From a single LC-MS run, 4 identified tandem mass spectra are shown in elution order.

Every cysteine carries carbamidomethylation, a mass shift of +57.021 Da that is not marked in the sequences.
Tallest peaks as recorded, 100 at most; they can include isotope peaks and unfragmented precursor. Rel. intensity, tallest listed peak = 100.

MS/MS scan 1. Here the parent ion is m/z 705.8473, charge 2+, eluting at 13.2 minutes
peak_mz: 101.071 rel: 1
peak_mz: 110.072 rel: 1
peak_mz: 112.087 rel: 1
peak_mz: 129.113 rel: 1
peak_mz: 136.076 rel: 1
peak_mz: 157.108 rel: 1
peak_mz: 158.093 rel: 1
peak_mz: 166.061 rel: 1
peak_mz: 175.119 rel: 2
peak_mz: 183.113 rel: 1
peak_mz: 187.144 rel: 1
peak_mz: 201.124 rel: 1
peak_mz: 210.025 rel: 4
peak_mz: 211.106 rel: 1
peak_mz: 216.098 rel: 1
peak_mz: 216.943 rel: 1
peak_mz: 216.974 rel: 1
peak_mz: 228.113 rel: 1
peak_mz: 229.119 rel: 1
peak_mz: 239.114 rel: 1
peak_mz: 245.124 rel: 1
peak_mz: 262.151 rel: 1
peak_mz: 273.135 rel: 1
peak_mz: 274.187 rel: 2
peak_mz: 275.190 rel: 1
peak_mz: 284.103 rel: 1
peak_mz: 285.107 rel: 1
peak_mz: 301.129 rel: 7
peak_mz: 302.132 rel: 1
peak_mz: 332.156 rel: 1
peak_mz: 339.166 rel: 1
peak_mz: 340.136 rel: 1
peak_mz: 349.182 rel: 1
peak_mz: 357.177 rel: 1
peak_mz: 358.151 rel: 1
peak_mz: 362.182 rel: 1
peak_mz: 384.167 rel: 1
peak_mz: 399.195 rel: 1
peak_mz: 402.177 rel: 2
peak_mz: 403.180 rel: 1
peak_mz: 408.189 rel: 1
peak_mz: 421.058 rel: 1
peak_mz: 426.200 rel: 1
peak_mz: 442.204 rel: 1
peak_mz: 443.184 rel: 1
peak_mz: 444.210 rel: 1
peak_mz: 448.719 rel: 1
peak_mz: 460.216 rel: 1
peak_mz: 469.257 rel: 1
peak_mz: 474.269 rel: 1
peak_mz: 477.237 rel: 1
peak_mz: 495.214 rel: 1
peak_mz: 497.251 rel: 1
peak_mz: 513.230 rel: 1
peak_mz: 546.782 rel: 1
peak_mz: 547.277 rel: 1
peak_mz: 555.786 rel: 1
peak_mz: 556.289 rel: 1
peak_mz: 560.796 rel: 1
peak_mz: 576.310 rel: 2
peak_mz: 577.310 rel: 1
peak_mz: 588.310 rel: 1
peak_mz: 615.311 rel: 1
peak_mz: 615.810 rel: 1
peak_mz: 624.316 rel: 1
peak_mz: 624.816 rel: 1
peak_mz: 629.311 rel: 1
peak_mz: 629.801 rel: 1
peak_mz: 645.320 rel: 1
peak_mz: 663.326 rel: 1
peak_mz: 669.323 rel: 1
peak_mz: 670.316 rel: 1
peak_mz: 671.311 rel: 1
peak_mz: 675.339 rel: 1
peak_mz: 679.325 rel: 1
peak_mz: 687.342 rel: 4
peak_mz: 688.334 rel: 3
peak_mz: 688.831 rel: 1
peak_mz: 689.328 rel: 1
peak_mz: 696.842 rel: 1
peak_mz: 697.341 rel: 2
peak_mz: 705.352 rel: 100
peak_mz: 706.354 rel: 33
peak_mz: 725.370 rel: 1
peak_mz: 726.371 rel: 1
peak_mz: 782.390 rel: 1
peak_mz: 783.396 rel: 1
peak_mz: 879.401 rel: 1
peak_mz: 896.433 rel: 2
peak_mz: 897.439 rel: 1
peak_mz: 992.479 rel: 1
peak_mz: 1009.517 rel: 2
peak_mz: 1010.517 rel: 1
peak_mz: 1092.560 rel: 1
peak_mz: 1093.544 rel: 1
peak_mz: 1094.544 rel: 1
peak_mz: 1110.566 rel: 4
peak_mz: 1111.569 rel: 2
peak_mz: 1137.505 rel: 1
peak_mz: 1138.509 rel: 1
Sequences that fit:
- YHTINGHNAEVR, confident
Mods: none; Error: +0.0 ppm; Backbone bonds with an ion: 10 of 11; Protein's organism: Homo sapiens
Interpreted peaks:
110.072	immonium H
112.087	immonium R-NH3
129.113	immonium R
136.076	immonium Y
157.108	y1-H2O
158.093	y1-NH3
175.119	y1
201.124	int(EV-CO)
211.106	int(EV-H2O)
229.119	int(EV)
239.114	int(HT)
273.135	a2
274.187	y2
275.190	y2 13C
301.129	b2
302.132	b2 13C
384.167	b3-H2O
402.177	b3
403.180	b3 13C
448.719	y8++
460.216	b8-H2O++
474.269	y4
497.251	b4-H2O
546.782	y10-H2O++
547.277	y10-NH3++
555.786	y10++
556.289	y10++ 13C
588.310	y5
615.311	y11-H2O++
615.810	y11-H2O++ 13C
624.316	y11++
624.816	y11++ 13C
696.842	precursor-H2O++
697.341	precursor-H2O++ 13C
725.370	y6
726.371	y6 13C
782.390	y7
783.396	y7 13C
879.401	y8-NH3
896.433	y8
897.439	y8 13C
1009.517	y9
1010.517	y9 13C
1092.560	y10-H2O
1093.544	y10-NH3
1094.544	y10-NH3 13C
1110.566	y10
1111.569	y10 13C
1137.505	b10
1138.509	b10 13C

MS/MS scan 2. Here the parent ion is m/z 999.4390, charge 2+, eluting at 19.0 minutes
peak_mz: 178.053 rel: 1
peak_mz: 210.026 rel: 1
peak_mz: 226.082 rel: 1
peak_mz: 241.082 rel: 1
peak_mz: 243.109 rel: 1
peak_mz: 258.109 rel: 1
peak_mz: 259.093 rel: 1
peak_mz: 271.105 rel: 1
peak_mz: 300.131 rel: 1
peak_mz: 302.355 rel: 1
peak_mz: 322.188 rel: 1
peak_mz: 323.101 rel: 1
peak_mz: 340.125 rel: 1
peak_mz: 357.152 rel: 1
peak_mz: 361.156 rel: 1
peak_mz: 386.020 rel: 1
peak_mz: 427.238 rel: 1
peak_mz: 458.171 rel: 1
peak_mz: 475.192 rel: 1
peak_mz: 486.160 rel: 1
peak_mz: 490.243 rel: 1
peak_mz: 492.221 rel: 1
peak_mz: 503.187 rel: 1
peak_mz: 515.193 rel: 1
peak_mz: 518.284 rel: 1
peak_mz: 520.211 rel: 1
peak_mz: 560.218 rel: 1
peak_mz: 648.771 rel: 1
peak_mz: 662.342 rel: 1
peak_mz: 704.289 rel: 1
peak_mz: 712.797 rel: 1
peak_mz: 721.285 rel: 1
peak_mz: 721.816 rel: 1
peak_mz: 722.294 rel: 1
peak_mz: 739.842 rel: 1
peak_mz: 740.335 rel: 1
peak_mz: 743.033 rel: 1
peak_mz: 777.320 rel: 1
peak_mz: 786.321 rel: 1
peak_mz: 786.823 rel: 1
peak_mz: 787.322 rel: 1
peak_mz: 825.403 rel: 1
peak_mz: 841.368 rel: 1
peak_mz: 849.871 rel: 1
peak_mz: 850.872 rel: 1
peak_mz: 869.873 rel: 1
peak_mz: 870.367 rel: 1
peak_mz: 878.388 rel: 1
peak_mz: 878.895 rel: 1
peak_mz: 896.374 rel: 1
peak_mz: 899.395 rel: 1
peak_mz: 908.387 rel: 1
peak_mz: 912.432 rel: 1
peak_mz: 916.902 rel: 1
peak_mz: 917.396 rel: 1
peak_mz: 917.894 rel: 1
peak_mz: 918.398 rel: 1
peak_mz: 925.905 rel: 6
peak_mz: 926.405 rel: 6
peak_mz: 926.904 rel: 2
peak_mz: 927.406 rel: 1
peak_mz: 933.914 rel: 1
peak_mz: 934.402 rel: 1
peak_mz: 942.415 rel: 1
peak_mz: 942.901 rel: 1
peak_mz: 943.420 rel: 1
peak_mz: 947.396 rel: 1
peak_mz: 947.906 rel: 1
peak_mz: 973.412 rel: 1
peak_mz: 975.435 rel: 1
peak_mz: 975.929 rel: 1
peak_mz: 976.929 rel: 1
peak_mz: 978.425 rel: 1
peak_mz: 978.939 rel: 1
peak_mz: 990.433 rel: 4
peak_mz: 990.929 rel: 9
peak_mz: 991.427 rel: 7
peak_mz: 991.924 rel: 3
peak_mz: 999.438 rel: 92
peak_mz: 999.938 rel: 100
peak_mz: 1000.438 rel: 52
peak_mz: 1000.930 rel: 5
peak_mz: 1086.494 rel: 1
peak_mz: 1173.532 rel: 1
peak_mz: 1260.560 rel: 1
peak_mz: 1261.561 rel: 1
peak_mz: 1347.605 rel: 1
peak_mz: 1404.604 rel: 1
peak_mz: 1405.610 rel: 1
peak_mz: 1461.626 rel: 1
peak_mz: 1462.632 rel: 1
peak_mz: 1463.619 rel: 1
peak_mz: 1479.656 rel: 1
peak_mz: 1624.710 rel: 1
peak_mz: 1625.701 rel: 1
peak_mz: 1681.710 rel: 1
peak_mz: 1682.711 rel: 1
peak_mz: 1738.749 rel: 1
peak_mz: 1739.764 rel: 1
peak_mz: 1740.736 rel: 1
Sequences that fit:
- NQGGYGGSSSSSSYGSGRRF, probable
Mods: none; Error: +0.6 ppm; Backbone bonds with an ion: 8 of 19
Interpreted peaks:
226.082	b2-NH3
243.109	b2
300.131	b3
322.188	y2
340.125	b4-NH3
357.152	b4
492.221	a5
503.187	b5-NH3
518.284	y4-NH3
520.211	b5
560.218	b6-NH3
662.342	y6-NH3
721.285	b8
722.294	b8 13C
739.842	y15++
825.403	y7-NH3
841.368	y17-NH3++
849.871	y17++
869.873	y18-NH3++
870.367	y18-NH3++ 13C
878.388	y18++
878.895	y18++ 13C
908.387	b19-NH3++
912.432	y8-NH3
916.902	b19++
917.396	b19++ 13C
917.894	b19++ 13C2
918.398	b19++ 13C3
933.914	y19-NH3++
942.415	y19++
990.433	precursor-H2O++
990.929	precursor-NH3++
991.427	precursor-NH3++ 13C
991.924	precursor-NH3++ 13C2
999.438	precursor++
999.938	precursor++ 13C
1000.438	precursor++ 13C2
1086.494	y10-NH3
1173.532	y11-NH3
1260.560	y12-NH3
1261.561	y12-NH3 13C
1347.605	y13-NH3
1404.604	y14-NH3
1405.610	y14-NH3 13C
1461.626	y15-NH3
1462.632	y15-NH3 13C
1624.710	y16-NH3
1625.701	y16-NH3 13C
1681.710	y17-NH3
1682.711	y17-NH3 13C
1738.749	y18-NH3
1739.764	y18-NH3 13C

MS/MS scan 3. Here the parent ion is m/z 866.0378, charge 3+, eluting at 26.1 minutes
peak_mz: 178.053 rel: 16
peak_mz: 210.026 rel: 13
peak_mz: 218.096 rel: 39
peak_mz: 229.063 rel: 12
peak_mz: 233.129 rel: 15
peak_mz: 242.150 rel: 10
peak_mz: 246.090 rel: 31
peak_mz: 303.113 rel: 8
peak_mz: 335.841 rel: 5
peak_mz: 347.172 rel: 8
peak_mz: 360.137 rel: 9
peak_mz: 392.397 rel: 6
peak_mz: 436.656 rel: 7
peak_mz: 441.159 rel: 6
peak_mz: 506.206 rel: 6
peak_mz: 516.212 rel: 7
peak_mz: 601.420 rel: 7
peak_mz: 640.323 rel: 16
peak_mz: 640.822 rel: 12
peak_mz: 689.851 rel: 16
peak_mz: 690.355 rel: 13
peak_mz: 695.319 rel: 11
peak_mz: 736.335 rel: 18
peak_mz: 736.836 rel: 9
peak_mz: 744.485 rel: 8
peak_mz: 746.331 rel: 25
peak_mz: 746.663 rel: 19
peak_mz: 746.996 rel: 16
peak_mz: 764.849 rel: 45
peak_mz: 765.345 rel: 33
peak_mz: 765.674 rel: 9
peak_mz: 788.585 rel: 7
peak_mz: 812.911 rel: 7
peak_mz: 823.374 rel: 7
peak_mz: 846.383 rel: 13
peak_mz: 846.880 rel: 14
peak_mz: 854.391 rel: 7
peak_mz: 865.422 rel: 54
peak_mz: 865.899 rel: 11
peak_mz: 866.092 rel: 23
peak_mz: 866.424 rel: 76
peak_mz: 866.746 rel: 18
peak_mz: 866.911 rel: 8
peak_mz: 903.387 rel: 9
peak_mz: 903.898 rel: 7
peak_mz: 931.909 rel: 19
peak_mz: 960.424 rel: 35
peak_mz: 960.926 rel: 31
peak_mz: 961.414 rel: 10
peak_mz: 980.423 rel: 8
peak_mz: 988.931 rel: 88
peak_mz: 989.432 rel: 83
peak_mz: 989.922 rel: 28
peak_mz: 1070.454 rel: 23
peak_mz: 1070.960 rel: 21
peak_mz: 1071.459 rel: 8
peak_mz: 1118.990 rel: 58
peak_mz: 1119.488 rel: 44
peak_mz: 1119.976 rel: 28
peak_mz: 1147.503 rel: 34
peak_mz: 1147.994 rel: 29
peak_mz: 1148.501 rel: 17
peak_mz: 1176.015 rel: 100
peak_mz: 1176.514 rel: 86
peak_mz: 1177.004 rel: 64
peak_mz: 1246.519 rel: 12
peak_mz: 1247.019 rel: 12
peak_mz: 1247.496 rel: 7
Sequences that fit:
- NMGGPYGGGNYGPGGSGGSGGYGGRSRY, probable
Mods: none; Error: -1.1 ppm; Backbone bonds with an ion: 11 of 27; Protein's organism: Homo sapiens
Interpreted peaks:
218.096	a2
229.063	b2-NH3
246.090	b2
303.113	b3
360.137	b4
736.335	y16++
736.836	y16++ 13C
764.849	y17++
765.345	y17++ 13C
846.383	y18++
846.880	y18++ 13C
903.387	y19++
931.909	y20++
960.424	y21++
960.926	y21++ 13C
980.423	y22-NH3++
988.931	y22++
989.432	y22++ 13C
1070.454	y23++
1070.960	y23++ 13C
1071.459	y23++ 13C2
1118.990	y24++
1119.488	y24++ 13C
1147.503	y25++
1176.015	y26++
1176.514	y26++ 13C

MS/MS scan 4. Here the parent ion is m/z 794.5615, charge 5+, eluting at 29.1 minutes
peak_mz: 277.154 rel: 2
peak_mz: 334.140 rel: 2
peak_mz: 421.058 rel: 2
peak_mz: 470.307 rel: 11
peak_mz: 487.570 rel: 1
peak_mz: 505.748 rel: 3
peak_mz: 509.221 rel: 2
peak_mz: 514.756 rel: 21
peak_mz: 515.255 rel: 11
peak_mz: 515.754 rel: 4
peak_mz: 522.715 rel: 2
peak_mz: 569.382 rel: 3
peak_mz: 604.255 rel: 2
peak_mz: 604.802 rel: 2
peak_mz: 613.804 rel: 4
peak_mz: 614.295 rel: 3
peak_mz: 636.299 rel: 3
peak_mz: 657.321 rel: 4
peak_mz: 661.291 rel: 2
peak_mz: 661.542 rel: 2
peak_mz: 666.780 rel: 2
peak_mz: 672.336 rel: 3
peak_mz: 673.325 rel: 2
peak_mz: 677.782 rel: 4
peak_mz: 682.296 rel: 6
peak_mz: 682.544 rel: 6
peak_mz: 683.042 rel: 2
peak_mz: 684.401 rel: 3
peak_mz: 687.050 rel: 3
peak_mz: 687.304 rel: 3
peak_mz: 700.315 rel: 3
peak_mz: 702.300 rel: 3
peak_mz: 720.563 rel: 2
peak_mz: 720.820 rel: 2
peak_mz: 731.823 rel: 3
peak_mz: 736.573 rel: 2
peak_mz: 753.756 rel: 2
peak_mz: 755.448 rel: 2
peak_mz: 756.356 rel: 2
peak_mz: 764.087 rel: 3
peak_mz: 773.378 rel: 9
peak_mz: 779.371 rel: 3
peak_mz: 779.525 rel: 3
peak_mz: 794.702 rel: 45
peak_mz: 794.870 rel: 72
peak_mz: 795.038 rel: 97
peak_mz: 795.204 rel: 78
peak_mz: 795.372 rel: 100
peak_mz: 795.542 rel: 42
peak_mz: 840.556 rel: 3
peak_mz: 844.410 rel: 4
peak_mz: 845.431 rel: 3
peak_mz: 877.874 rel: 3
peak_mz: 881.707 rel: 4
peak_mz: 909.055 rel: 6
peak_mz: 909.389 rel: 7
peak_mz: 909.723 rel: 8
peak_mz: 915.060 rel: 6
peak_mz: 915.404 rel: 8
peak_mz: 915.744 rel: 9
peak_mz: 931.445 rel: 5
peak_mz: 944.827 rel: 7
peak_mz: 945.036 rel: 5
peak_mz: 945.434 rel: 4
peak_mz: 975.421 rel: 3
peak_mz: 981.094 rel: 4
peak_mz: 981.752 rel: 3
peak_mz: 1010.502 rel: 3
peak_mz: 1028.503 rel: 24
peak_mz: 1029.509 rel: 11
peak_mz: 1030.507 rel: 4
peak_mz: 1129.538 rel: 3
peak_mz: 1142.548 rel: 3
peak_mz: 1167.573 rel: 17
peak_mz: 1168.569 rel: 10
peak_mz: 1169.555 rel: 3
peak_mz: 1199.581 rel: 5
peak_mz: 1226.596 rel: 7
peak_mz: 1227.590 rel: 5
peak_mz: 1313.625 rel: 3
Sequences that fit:
- DSGKSEESSHYSTEKESEKTAESQTPTPSATSFFSGK, probable
Mods: none; Error: -0.2 ppm; Backbone bonds with an ion: 9 of 36; Protein's organism: Homo sapiens
Interpreted peaks:
505.748	y10-H2O++
514.756	y10++
515.255	y10++ 13C
515.754	y10++ 13C2
522.715	b10++
604.255	b6
604.802	y12-H2O++
613.804	y12++
672.336	y6
756.356	y7-NH3
773.378	y7
844.410	y8
915.060	b25+++
931.445	y9
981.094	b27+++
1010.502	y10-H2O
1028.503	y10
1029.509	y10 13C
1030.507	y10 13C2
1129.538	y11
1226.596	y12
1227.590	y12 13C

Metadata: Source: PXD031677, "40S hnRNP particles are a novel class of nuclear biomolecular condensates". Derived from Homo sapiens. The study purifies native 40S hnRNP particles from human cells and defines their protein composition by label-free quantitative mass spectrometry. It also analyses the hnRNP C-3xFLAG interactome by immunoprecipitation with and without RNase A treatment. Proteins were proteolysed with trypsin.